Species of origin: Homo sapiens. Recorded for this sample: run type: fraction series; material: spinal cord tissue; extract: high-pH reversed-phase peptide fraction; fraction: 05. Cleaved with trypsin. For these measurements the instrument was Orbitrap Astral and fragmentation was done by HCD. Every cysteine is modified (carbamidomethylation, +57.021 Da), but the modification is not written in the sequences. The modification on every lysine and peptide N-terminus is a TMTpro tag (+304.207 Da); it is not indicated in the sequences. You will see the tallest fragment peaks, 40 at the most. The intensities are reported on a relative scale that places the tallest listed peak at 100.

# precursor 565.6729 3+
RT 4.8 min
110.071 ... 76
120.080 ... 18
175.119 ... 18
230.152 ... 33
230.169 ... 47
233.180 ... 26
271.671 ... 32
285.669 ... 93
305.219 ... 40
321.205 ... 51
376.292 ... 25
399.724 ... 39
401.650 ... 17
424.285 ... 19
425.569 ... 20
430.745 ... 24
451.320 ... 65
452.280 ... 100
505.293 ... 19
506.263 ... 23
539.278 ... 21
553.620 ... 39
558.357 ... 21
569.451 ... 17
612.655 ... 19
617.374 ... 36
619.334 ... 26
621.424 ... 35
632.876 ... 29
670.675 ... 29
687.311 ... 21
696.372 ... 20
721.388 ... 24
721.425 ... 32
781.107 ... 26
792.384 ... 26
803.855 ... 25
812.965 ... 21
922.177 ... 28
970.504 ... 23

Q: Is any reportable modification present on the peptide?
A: Modifications to report: none.

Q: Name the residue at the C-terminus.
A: The residue is lysine (K).

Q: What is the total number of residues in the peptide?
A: 9 residues long.

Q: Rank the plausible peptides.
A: HQVEYLGLK
Reliability: probable, 95%
Runners-up: -

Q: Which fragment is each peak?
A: 451.320 y1; 621.424 y3; 285.669 b2++; 399.724 b4++; 505.293 y6-NH3++; 110.071 immonium H

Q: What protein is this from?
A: Unconventional myosin-If (MYO1F, O00160), residues 603 to 611; it is shared, with other genes numbering 1.

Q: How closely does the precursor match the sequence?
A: Against the calculated m/z of 565.6744, the error is -2.6 ppm.

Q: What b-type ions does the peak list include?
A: b2 and b4.